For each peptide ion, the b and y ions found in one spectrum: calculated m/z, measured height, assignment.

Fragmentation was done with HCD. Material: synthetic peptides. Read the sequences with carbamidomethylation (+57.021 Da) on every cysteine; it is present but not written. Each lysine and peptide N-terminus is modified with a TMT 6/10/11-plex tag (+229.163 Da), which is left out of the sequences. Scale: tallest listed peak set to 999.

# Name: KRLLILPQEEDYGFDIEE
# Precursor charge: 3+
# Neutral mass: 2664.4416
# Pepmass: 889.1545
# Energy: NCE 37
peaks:
1195.865: 110 b_6; 1138.638: 260 b_15++; 1082.781: 60 b_5; 1081.125: 10 b_14++; 1007.591: 190 b_13++; 979.080: 90 b_12++;
969.697: 40 b_4; 897.548: 999 b_11++; 840.035: 150 b_10++; 775.513: 260 b_9++; 743.529: 10 b_2; 710.992: 260 b_8++;
646.963: 60 b_7++; 598.436: 529 b_6++; 587.428: 50 b_1; 541.894: 310 b_5++; 485.352: 110 b_4++; 428.810: 20 b_3++;
390.187: 20 y_3; 372.268: 30 b_2++; 277.103: 80 y_2; 148.060: 150 y_1

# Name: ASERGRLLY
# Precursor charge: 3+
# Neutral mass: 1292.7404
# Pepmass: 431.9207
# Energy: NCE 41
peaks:
730.405: 468 b_5; 621.372: 593 y_5; 517.282: 687 b_3; 497.277: 125 y_8++; 443.756: 156 b_6++; 389.240: 281 y_6++;
388.239: 999 b_2; 365.706: 219 b_5++; 337.195: 343 b_4++; 301.207: 968 b_1; 295.165: 156 y_2; 182.081: 874 y_1

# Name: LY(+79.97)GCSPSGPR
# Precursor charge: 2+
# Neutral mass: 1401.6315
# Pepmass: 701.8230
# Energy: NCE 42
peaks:
1228.527: 230 b_9; 1131.474: 50 b_8; 1074.453: 50 b_7; 1060.392: 240 y_9; 890.368: 300 b_5; 817.362: 380 y_8;
803.336: 350 b_4; 760.341: 120 y_7; 643.305: 440 b_3; 600.310: 340 y_6; 586.284: 360 b_2; 513.278: 959 y_5;
416.225: 130 y_4; 409.185: 60 y_8++; 343.254: 999 b_1; 329.193: 619 y_3; 272.172: 619 y_2; 175.119: 769 y_1

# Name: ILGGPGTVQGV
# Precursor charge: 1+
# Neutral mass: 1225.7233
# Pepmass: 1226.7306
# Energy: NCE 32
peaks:
1109.652: 160 b_10; 1052.630: 539 b_9; 924.572: 719 b_8; 884.484: 150 y_10; 825.503: 999 b_7; 771.400: 120 y_9;
724.456: 280 b_6; 714.378: 200 y_8; 667.434: 50 b_5; 657.357: 470 y_7; 570.381: 799 b_4; 513.360: 609 b_3;
456.338: 969 b_2; 402.235: 40 y_4; 343.254: 889 b_1; 303.166: 80 y_3; 118.086: 10 y_1

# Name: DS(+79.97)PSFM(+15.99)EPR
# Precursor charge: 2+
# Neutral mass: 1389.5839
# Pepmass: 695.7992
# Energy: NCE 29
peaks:
1119.427: 110 b_7; 1046.401: 40 y_8; 990.384: 20 b_6; 879.403: 559 y_7; 843.349: 20 b_5; 782.350: 10 y_6;
695.318: 170 y_5; 548.250: 40 y_4; 512.195: 589 b_2; 401.214: 50 y_3; 345.197: 410 b_1; 272.172: 999 y_2;
175.119: 70 y_1